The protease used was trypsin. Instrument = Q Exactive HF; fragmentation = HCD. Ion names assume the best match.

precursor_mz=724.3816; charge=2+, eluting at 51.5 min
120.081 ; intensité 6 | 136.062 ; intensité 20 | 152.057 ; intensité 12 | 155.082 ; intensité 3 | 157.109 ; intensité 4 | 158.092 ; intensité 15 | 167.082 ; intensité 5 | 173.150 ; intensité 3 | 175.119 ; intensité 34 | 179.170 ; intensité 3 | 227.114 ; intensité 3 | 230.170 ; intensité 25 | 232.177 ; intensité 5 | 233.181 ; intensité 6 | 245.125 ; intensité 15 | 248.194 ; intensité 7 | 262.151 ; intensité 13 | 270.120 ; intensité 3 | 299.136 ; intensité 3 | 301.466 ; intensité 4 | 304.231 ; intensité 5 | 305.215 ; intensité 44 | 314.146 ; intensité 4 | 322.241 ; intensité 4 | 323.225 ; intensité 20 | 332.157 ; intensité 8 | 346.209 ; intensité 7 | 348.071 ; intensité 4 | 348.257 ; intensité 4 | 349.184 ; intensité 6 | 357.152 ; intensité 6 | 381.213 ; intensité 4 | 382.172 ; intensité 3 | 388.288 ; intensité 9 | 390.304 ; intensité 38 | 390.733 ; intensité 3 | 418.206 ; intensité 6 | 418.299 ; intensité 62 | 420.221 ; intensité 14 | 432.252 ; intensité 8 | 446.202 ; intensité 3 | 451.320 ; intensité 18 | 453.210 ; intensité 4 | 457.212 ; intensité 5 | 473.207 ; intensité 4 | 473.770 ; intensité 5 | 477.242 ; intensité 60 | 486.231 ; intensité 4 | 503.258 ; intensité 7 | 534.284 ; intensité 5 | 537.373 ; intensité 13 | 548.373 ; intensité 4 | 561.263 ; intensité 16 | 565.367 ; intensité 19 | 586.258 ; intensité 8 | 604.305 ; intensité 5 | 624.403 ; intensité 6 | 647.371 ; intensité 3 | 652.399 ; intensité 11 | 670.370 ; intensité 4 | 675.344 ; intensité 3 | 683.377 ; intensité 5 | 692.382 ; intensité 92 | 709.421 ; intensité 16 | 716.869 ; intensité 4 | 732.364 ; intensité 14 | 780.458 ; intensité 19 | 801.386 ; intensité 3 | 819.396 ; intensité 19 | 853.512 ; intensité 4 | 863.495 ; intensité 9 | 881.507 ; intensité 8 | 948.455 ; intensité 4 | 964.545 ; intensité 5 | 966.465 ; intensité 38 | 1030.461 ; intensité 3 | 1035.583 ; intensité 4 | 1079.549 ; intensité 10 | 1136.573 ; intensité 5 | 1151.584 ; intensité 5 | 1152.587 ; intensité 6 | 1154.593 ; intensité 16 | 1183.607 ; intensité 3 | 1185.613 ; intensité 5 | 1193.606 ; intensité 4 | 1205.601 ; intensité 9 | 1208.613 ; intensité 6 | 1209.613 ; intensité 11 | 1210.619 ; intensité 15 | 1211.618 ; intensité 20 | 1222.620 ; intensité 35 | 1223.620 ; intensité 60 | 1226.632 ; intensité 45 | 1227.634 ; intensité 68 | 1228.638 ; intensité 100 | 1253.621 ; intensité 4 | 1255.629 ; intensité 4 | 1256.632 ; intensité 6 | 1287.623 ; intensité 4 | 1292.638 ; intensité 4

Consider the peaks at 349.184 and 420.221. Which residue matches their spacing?
A residue mass of 71.037, that of alanine (A), matches the observed gap of 71.037.

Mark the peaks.
120.08 -> immonium F, 157.11 -> y1-H2O, 158.09 -> y1-NH3, 175.12 -> y1, 245.13 -> y2-NH3, 262.15 -> y2, 305.22 -> whole tag, 332.16 -> y3-NH3, 349.18 -> y3, 390.30 -> a1, 418.30 -> b1, 420.22 -> y4, 503.26 -> y5-CH4SO, 537.37 -> a2, 565.37 -> b2, 604.31 -> y6-CH4SO, 624.40 -> a3, 652.40 -> b3, 675.34 -> y7-CH4SO, 692.38 -> precursor-CH4SO(2+), 709.42 -> b4, 732.36 -> y8-CH4SO, 780.46 -> b5, 819.40 -> y9-CH4SO, 853.51 -> a6, 863.50 -> b6-H2O, 881.51 -> b6, 964.55 -> b7-CH4SO, 966.47 -> y10-CH4SO, 1030.46 -> y10, 1035.58 -> b8-CH4SO, 1255.63 -> b10-H2O, 1256.63 -> b10-H2O M+1

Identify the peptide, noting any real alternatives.
[TMTpro]-LFSGATM[Oxidation]ASSR
Estimated confidence: secure, 99%

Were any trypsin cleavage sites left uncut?
No, none.

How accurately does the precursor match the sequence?
Calc. m/z 724.3804, error +1.7 ppm.